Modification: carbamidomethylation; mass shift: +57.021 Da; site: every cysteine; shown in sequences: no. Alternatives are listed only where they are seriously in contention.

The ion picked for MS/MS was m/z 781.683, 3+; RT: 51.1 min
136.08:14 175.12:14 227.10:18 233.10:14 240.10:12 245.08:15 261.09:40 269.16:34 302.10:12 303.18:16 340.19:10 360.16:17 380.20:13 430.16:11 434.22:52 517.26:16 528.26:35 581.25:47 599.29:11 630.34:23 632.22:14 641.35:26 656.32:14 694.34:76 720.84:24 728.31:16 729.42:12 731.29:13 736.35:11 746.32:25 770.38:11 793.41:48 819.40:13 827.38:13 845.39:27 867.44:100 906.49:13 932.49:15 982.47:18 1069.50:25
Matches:
1. MEVGPTMVGDEQSDPELMQHL, probability 99%
Modified residues: none; Monoisotopic mass: 2342.0229 Da; Share of listed intensity explained: 59%; Cleavages seen: 12 of 20; Source protein: GTP cyclohydrolase 1 feedback regulatory protein (GCHFR, P30047); Protein's organism: Homo sapiens; Measured neutral mass: 2342.027 Da
Marked peaks:
y7	867.44
y7(2+)	434.22
b2	261.09
y4	528.26
y2	269.16
b8	845.39
y5	641.35
b7	746.32
y9	1069.50
y8	982.47
PE internal	227.10
b3	360.16
b7-18	728.31
DE internal	245.08
a2	233.10
y3-17	380.20
b8-18	827.38
GDE internal	302.10
y6	770.38
y10(2+)	599.29
PELMQH internal	736.35
GDEQ internal	430.16
PEL internal	340.19

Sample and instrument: The sample derives from Homo sapiens. Ions fragmented via HCD.